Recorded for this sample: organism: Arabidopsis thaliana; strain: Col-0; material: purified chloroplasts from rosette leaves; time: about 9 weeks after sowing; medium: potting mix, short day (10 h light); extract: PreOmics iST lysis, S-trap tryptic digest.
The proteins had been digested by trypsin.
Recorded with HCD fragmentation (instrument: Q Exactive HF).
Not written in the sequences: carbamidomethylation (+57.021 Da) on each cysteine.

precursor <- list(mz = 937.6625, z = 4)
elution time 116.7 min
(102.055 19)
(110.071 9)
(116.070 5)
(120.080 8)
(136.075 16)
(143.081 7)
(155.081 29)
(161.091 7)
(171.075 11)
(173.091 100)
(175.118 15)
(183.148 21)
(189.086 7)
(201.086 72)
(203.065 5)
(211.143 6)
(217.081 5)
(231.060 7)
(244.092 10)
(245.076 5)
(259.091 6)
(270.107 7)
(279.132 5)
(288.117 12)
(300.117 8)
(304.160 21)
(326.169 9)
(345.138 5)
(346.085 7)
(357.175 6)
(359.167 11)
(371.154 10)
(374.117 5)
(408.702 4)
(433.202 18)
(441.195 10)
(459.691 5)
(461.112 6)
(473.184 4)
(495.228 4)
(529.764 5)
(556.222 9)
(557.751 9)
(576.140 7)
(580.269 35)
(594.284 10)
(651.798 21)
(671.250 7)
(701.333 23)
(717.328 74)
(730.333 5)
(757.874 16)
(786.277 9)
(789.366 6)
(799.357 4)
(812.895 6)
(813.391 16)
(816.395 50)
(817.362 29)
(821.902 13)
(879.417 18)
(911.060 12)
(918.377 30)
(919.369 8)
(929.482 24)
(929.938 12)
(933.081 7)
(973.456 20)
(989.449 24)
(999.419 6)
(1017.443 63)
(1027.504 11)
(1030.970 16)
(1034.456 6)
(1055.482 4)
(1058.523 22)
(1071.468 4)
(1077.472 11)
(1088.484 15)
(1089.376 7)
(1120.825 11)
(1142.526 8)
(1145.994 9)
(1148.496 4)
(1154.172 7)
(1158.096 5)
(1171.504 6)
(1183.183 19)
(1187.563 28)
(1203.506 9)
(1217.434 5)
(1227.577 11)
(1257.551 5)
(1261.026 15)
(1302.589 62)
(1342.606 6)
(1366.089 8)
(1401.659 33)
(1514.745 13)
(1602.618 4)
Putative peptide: AESTEEDRVPIDDDDDSTDQLVDEEIVHFEER
ID confidence: 0.99
Formula: C154H235N41O68 | Calculated mass: 3746.6191 Da | Explained intensity: 84% | Bonds covered: 28 of 31 | Observed mass: 3746.621 Da
Peak annotations:
102.055 immonium E
110.071 immonium H
120.080 immonium F
161.091 ST-28 internal
171.075 ST-18 internal
173.091 a2
175.118 y1
183.148 PI-28 internal
189.086 ST internal
201.086 b2
203.065 DS internal
211.143 PI internal
217.081 ES internal
231.060 DD internal
244.092 DQ internal
245.076 ED internal
259.091 EE internal
270.107 b3-18
288.117 b3
304.160 y2
326.169 PID internal
345.138 TDQ internal
346.085 DDD internal
357.175 DQL internal
359.167 y5(2+)
371.154 b4-18
374.117 EED internal
408.702 y6(2+)
433.202 y3
441.195 PIDD internal
459.691 b8(2+)
461.112 DDDD internal
473.184 VDEE internal
529.764 y8(2+)
556.222 PIDDD internal
557.751 b10(2+)
580.269 y4
594.284 y9(2+)
651.798 y10(2+)
671.250 PIDDDD internal
701.333 y11(2+)
717.328 y5
757.874 y12(2+)
812.895 y13-18(2+)
813.391 y13-17(2+)
816.395 y6
821.902 y13(2+)
879.417 y14(2+)
911.060 y23(3+)
918.377 b8
929.482 y7
929.938 y15(2+)
973.456 y16(2+)
989.449 a9
1017.443 b9
1030.970 y17(2+)
1034.456 y26(3+)
1058.523 y8
1077.472 y27(3+)
1088.484 y18(2+)
1145.994 y19(2+)
1154.172 y29(3+)
1183.183 y30(3+)
1187.563 y9
1203.506 y20(2+)
1227.577 b11
1261.026 y21(2+)
1302.589 y10
1342.606 b12
1366.089 y23(2+)
1401.659 y11
1514.745 y12